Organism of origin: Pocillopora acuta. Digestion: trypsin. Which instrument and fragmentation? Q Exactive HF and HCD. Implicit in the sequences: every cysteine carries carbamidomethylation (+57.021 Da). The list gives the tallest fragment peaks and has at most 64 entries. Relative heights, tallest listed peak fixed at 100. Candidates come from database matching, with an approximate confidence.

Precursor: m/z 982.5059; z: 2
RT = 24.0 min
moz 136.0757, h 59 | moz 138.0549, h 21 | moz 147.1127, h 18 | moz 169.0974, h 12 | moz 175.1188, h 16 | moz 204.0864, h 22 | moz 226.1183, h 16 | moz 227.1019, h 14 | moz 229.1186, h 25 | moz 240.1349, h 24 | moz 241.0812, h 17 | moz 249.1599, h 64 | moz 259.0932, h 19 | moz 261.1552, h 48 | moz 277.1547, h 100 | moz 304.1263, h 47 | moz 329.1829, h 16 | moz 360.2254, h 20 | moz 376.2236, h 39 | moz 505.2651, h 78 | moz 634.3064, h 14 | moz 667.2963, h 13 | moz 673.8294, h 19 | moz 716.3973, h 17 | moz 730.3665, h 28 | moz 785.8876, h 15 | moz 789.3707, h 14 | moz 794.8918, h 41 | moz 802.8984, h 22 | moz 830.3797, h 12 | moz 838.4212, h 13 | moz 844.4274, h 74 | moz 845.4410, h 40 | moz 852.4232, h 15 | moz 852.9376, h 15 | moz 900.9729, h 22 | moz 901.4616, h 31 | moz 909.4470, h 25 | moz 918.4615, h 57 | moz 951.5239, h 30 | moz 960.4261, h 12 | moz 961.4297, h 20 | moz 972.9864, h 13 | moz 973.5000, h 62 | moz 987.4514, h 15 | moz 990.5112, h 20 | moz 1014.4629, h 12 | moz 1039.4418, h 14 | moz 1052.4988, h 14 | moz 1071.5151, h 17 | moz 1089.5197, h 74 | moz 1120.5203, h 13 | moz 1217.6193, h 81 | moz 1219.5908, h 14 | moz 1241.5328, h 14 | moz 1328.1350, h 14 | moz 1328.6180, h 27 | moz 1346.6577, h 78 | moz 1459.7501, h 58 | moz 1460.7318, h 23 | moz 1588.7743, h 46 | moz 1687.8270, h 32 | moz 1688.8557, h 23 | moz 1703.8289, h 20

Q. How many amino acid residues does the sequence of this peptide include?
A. The peptide has 17 residues.

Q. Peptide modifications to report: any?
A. No, none.

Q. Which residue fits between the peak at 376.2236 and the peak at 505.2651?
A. The gap equals 129.0415 and corresponds to glutamate (E), which has a residue mass of 129.0426.

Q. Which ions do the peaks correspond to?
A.
136.0757  imm(Y)
147.1127  y1
229.1186  internal VE
241.0812  internal EE-18
249.1599  a2
259.0932  internal EE
261.1552  y3
277.1547  b2
360.2254  y4
376.2236  b3
505.2651  b4
673.8294  y12^2+
716.3973  y7
730.3665  y13^2+
785.8876  y14-18^2+
794.8918  y14^2+
802.8984  b13^2+
844.4274  y15^2+
845.4410  y8
852.4232  b14^2+
900.9729  y16^2+
909.4470  b16^2+
973.5000  precursor-18^2+
990.5112  b8
1071.5151  y10-18
1089.5197  y10
1217.6193  y11
1328.6180  y12-18
1346.6577  y12
1459.7501  y13
1588.7743  y14
1687.8270  y15
1703.8289  b14

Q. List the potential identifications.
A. {"YLVEIEKDEEREAVGGK": "secure"}